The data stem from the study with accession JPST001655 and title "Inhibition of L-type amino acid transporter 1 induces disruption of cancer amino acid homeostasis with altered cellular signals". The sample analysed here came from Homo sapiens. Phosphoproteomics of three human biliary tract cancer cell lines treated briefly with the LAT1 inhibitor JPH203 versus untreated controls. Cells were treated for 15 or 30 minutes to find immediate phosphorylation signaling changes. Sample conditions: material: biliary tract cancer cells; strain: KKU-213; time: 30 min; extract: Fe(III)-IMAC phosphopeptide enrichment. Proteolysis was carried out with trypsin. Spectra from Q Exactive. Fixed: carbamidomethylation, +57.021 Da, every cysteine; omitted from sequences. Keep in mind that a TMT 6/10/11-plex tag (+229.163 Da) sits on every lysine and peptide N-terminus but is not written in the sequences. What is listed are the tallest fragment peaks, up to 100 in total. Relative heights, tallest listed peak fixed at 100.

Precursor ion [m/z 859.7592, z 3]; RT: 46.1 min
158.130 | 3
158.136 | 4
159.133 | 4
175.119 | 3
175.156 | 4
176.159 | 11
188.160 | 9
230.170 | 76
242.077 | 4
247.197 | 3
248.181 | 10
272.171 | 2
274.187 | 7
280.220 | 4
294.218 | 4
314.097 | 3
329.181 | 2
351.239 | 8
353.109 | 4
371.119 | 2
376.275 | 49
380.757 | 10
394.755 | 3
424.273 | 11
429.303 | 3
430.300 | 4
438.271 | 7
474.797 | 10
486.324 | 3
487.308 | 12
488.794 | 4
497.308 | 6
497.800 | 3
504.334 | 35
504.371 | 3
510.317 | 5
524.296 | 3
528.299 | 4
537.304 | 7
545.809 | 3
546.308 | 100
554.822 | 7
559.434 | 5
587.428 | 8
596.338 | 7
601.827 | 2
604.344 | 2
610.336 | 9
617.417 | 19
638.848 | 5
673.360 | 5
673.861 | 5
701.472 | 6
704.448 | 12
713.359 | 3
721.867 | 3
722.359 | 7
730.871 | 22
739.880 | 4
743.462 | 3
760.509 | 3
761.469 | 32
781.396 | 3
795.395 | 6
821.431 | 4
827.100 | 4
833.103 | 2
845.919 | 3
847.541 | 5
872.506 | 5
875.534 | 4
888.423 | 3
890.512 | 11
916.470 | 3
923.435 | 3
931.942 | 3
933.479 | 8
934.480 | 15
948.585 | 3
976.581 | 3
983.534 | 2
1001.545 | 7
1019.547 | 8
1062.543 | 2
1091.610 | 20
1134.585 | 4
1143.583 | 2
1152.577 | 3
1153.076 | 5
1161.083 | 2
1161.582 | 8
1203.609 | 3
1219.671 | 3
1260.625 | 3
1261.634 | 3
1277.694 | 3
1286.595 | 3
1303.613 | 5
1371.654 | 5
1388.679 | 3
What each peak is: 376.28 y(1), 504.33 y(2), 617.42 y(3), 704.45 y(4), 761.47 y(5), 890.51 y(6), 1019.55 y(7), 1134.59 y(8), 587.43 b(1), 294.22 b(1)(2+), 701.47 b(2), 351.24 b(2)(2+), 394.76 b(3)(2+), 875.53 b(4), 438.27 b(4)(2+), 976.58 b(5), 488.79 b(5)(2+), 1091.61 b(6), 546.31 b(6)(2+), 1219.67 b(7), 610.34 b(7)(2+), 638.85 b(8)(2+), 486.32 y(2)-H2O, 487.31 y(2)-NH3, 743.46 y(5)-H2O, 872.51 y(6)-H2O, 1001.55 y(7)-H2O, 1203.61 y(9)-H3PO4, 1260.63 y(10)-H3PO4, 1388.68 y(11)-H3PO4, 537.30 b(6)-H2O(2+), 601.83 b(7)-NH3(2+), 673.36 b(9)-H3PO4(2+), 730.87 b(10)-H3PO4(2+), 795.40 b(11)-H3PO4(2+), 888.42 b(13)-H3PO4(2+), 931.94 b(14)-H3PO4(2+), 559.43 a(1), 760.51 a(3), 847.54 a(4), 948.59 a(5), 827.10 precursor-H3PO4(3+), 329.18 internal-SLQ, 230.17 intact tag, 673.86 b(9)-H3PO4(2+) isotope, 1261.63 y(10)-H3PO4 isotope
Leading candidate: KNSSTDQGS[Phospho]DEEGSLQK (prob. 0.99)
Formula: C94[13C]12H177N25[15N]3O43P | Calculated monoisotopic mass: 2576.2576 Da | Mass error: -0.7 ppm | Backbone bonds with an ion: 16 of 16 | Neutral mass: 2576.256 Da